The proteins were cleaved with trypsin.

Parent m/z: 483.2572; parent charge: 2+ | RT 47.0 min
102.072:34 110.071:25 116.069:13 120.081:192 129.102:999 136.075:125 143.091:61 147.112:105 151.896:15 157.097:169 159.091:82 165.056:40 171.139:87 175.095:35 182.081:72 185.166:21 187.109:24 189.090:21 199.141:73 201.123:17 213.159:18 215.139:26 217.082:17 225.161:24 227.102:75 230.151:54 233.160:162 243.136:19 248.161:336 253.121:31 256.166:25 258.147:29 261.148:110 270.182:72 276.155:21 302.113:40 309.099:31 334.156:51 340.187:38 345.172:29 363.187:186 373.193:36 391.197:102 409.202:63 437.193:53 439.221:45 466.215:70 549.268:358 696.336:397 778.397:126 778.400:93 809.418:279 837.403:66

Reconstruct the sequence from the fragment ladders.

Since the precursor at m/z 483.2572 has charge 2+, its neutral mass is 964.500 Da.

y ions in order from the C-terminus, measured from water plus a proton (19.018):
y1 147.112: +128.094 = K
y2 248.161: +101.049 = T
y3 363.187: +115.026 = D
y4 549.268: +186.081 = W
y5 696.336: +147.068 = F
y6 809.418: +113.082 = L/I
MH+ minus the last y ion: 156.09 = a gap consistent with R, or G + V

The b-ion series, read from the N-terminus, with a start of 1.007 (one proton):
b? 157.097: +156.090 = a gap consistent with R, or G + V
b? 270.182: +113.085 = L/I

So far the sequence reads [156.090 Da]LFWDTK, with masses in place of the unread parts. Leu and Ile weigh the same, so both are written L.

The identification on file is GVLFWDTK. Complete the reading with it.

156.090 Da is GV, whose residues add up to 156.090.
Peptide mass: 964.502 Da (calculated).

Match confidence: very strong
Fragment annotation: y1 at 147.11, y2 at 248.16, y3 at 363.19, y4 at 549.27, y5 at 696.34, y6 at 809.42, b2 at 157.10, b3 at 270.18, y2-H2O at 230.15, a2 at 129.10, VL-CO internal at 185.17, VL internal at 213.16, DT internal at 217.08, WD internal at 302.11, FW internal at 334.16, Imm-F at 120.08, Imm-W at 159.09